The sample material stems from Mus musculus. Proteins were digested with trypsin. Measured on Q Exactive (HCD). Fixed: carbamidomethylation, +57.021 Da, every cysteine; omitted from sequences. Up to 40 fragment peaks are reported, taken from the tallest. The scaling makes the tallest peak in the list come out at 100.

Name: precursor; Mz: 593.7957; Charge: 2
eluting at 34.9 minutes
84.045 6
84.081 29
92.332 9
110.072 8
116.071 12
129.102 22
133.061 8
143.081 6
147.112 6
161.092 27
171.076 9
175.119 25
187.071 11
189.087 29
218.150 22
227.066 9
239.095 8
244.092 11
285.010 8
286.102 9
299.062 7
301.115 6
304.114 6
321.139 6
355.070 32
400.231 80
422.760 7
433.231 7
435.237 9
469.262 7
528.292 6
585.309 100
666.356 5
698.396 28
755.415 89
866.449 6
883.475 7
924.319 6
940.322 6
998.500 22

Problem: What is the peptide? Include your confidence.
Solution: STDQGLGQPQR
Reliability: very strong
Close rivals: nothing close

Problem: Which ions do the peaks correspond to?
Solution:
Imm-Q-NH3	84.045
a2+	161.092
b2-H2O+	171.076
y1+	175.119
b2+	189.087
internal DQ	244.092
b3-H2O+	286.102
internal DQG	301.115
b3+	304.114
y3+	400.231
y4+	528.292
y5+	585.309
y6+	698.396
y7+	755.415
y8-NH3+	866.449
y8+	883.475
y9+	998.500

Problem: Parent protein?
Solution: Transforming growth factor beta receptor type 3 (Tgfbr3, O88393), residues 73 to 83.

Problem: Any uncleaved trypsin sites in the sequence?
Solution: No site was missed.